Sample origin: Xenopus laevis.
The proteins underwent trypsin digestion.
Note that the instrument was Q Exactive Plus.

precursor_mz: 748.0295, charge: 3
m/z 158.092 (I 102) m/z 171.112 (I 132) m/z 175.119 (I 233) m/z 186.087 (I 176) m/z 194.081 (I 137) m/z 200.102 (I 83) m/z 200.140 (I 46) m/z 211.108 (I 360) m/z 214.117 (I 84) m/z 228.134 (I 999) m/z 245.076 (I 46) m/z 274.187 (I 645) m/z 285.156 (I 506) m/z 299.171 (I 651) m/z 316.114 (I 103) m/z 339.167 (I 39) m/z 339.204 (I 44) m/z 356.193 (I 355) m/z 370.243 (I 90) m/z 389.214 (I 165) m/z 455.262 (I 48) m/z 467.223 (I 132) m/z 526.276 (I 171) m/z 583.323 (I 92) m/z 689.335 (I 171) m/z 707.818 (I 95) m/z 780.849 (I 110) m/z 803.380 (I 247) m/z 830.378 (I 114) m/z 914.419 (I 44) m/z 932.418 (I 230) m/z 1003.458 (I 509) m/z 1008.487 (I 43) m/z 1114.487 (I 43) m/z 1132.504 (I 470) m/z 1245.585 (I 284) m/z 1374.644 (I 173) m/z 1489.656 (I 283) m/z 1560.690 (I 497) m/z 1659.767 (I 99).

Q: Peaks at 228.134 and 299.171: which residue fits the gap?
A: The difference is 71.037, which corresponds to alanine (A), residue mass 71.037.

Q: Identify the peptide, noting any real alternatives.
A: VQAVNAVADELEAENYHDVR (0.99)

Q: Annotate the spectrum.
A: 228.13 is b2, 299.17 is b3, 274.19 is y2, 1003.46 is y8, 285.16 is internal AVN, 1560.69 is y13, 1132.50 is y9, 211.11 is b2-NH3, 356.19 is internal AVNA, 1245.59 is y10, 1489.66 is y12, 803.38 is y6, 175.12 is y1, 932.42 is y7, 186.09 is internal NA, 526.28 is y4, 689.34 is y5, 389.21 is y3, 171.11 is internal AV, 830.38 is y14²⁺, 780.85 is y13²⁺, 316.11 is internal ADE, 158.09 is y1-NH3, 1659.77 is y14, 583.32 is b6, 214.12 is internal VN, 200.10 is internal QA, 200.14 is a2, 245.08 is internal DE, 914.42 is y7-H2O, 1114.49 is y9-H2O

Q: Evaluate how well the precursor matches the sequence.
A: A theoretical m/z of 748.0293 puts the error at +0.2 ppm.

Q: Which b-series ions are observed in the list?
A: b2, b3 and b6.

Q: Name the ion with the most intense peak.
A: At m/z 228.134 the ion is b2, which denotes the first 2 residues (VQ), charge 1+.

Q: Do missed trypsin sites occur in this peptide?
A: No site was missed.